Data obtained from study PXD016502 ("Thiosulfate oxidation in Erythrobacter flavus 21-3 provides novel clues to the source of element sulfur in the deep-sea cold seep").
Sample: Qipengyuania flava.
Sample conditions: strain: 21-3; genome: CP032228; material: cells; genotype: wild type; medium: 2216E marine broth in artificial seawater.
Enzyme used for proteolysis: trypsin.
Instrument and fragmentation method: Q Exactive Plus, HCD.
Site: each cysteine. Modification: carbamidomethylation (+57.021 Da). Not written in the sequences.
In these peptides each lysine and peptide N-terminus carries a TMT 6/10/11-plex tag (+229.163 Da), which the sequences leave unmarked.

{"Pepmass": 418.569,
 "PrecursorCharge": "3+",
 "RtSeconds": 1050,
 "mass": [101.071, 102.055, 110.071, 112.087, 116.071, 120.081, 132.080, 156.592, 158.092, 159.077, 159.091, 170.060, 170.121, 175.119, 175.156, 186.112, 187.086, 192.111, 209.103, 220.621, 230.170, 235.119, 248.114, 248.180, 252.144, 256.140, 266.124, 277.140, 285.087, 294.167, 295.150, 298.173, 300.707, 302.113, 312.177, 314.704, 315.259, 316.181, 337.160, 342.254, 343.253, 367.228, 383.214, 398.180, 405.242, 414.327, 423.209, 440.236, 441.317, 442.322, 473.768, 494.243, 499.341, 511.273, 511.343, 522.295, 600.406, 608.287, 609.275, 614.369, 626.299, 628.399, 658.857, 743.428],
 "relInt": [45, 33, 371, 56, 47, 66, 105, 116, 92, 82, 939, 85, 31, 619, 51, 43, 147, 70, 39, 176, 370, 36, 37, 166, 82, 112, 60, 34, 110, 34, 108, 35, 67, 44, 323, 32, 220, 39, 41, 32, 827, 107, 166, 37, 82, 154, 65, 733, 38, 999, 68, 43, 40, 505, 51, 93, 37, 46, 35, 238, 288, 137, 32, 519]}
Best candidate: LVWDAGAHR, 99%
Elemental formula: C54[13C]4H89N16[15N]O14
Explained intensity: 80%
Bond coverage: 8 of 8
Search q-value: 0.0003
Measured neutral mass: 1252.685 Da
Order not shown by the fragments: none
Peak assignments:
- y1, 175.119
- y2, 312.177
- y2²⁺, 156.592
- y3, 383.214
- y3²⁺, 192.111
- y4, 440.236
- y4²⁺, 220.621
- y5, 511.273
- y5²⁺, 256.140
- y6, 626.299
- b1, 343.253
- b2, 442.322
- b3, 628.399
- b4, 743.428
- y1-NH3, 158.092
- y2-H2O, 294.167
- y2-NH3, 295.150
- y4-NH3, 423.209
- y5-NH3, 494.243
- y6-H2O, 608.287
- y6-NH3, 609.275
- y7-NH3²⁺, 398.180
- a1, 315.259
- a2, 414.327
- a3, 600.406
- int AH, 209.103
- int GAH, 266.124
- int WD, 302.113
- int AGAH, 337.160
- imm H, 110.071
- imm R-NH3, 112.087
- imm W, 159.091
- tag ion, 230.170